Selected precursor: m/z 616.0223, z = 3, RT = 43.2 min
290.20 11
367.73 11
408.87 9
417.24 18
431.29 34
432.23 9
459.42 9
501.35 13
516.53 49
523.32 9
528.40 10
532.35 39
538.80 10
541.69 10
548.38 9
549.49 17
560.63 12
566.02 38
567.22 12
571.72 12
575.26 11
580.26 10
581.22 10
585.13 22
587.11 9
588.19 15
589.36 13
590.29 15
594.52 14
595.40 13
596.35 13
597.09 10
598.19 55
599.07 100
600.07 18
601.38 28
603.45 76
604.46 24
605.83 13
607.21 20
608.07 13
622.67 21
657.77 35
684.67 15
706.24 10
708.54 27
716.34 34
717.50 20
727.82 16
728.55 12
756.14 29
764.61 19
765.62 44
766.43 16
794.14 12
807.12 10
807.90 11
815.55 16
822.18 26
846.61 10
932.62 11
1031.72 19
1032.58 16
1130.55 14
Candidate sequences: {"[Carbamidomethyl]-FIVFEAPAVVLATGGIGK": "35%"}
Measured neutral mass: 1845.045 Da
Interpreted peaks: {"y7": 603.45, "b9²⁺": 516.53, "y6": 532.35, "b10²⁺": 566.02, "b12²⁺": 657.77, "y8": 716.34, "y5": 431.29, "b13²⁺": 708.54, "y7+i": 604.46, "b11²⁺": 622.67, "y8+i": 717.50, "b9": 1031.72, "b3": 417.24, "y9": 815.55, "b10": 1130.55, "b8": 932.62, "a2": 290.20, "y5+i": 432.23}

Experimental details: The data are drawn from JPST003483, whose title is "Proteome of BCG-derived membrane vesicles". Organism: Mycobacterium tuberculosis variant bovis BCG. Sample conditions: strain: BCG; material: membrane vesicles; extract: SDS-PAGE in-gel tryptic digest. Cleavage enzyme: trypsin. Note that the instrument was LTQ Orbitrap Velos Pro. Expect fragment mass errors of up to 0.5 m/z.